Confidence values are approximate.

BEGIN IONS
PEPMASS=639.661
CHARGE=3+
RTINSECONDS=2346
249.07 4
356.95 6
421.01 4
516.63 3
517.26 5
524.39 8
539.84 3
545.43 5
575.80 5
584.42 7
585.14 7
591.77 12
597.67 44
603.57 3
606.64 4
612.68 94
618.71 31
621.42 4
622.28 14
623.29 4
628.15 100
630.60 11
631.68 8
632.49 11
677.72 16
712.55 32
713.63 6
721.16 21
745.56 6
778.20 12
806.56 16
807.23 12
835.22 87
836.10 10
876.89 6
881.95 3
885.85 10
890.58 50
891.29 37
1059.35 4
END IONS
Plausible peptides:
  M[+15.9949]TGGNSWQQAKPVEIVR | near certain
Formula: C82H133N25O26S | Matched intensity: 32% | Bond coverage: 9 of 16 | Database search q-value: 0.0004
Explained peaks: 249.07 = b2 | 356.95 = y6++ | 421.01 = y7++ | 584.42 = y10++ | 603.57 = b11++ | 677.72 = y11++ | 712.55 = y6 | 713.63 = y6 M+1 | 721.16 = y12++ | 778.20 = y13++ | 806.56 = y14++ | 835.22 = y15++ | 885.85 = y16++ | 1059.35 = b10-H2O

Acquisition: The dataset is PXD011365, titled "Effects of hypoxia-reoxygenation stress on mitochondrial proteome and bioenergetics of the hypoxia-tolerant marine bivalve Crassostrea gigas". Organism(s): Magallana gigas. Sample details: material: gill mitochondria. Proteolysis was carried out with trypsin. MS2 fragmentation method: CID. Fragment tolerance: 0.5 m/z.